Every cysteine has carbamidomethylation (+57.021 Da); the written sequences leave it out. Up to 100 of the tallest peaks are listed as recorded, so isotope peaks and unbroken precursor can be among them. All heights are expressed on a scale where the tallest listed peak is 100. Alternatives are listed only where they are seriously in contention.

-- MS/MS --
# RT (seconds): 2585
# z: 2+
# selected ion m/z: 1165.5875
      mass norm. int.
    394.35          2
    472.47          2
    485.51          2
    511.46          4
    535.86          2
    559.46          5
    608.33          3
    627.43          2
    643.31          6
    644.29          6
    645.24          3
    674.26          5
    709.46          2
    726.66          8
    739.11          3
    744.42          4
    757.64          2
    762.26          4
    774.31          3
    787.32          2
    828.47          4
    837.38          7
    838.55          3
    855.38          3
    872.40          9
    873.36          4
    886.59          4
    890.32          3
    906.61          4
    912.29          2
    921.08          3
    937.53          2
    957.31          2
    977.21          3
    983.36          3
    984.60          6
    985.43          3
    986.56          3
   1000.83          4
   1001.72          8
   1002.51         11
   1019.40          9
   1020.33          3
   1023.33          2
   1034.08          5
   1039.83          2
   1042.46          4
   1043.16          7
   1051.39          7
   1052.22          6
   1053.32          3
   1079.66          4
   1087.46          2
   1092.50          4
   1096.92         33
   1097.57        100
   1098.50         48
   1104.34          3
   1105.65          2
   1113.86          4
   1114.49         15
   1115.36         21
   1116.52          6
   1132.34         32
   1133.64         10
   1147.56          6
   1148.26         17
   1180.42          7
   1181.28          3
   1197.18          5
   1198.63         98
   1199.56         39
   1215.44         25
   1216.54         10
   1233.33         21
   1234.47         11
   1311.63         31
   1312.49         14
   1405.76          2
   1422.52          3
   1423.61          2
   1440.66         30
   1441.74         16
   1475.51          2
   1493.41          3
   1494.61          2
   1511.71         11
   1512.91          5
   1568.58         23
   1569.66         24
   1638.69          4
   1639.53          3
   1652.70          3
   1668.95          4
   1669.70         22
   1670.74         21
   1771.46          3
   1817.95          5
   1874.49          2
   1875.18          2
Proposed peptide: LDGGNGFTGAEITPYYDSLLVK [0.99]
Calculated mass: 2329.1478 Da
Intensity explained: 70%
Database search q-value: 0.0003
Order taken from the database: L1-N5, G6-F7, P14-Y15, S18-K22
Ion assignments: [(559.46, "y5"), (643.31, "b7-H2O"), (644.29, "b7-NH3"), (645.24, "b7-NH3 iso1"), (674.26, "y6"), (762.26, "b8"), (837.38, "y7"), (838.55, "y7 iso1"), (872.40, "b10-H2O"), (890.32, "b10"), (937.53, "y17 2+"), (983.36, "y8-NH3"), (1002.51, "b11-NH3"), (1019.40, "b11"), (1020.33, "b11 iso1"), (1097.57, "y9"), (1098.50, "y9 iso1"), (1114.49, "b12-H2O"), (1115.36, "b12-NH3"), (1116.52, "b12-NH3 iso1"), (1132.34, "b12"), (1198.63, "y10"), (1199.56, "y10 iso1"), (1215.44, "b13-H2O"), (1233.33, "b13"), (1234.47, "b13 iso1"), (1311.63, "y11"), (1440.66, "y12"), (1441.74, "y12 iso1"), (1475.51, "b15-H2O"), (1511.71, "y13"), (1512.91, "y13 iso1"), (1568.58, "y14"), (1569.66, "y14 iso1"), (1638.69, "b16-H2O"), (1652.70, "y15-NH3"), (1669.70, "y15"), (1670.74, "y15 iso1")]

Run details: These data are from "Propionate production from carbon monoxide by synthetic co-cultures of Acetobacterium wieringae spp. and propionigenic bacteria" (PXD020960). Organisms in this study: Acetobacterium wieringae and Anaerotignum neopropionicum DSM 3847. Conditions of this sample: strain: Acetobacterium wieringae strain JM + Anaerotignum neopropionicum DSM 3847; material: cell pellet; treatment: carbon monoxide with 20 mM acetate; medium: basal medium with 1 mM formate, 0.1 g/L yeast extract, 20 mM acetate, CO/N2/CO2 (50:30:20) headspace; time: day 4; extract: SDS lysate, in-gel trypsin digest; fraction: gel slice 1. Protease used: trypsin. The instrument was LTQ Orbitrap, and the fragmentation method was CID. Fragment m/z values are accurate only to about 0.5.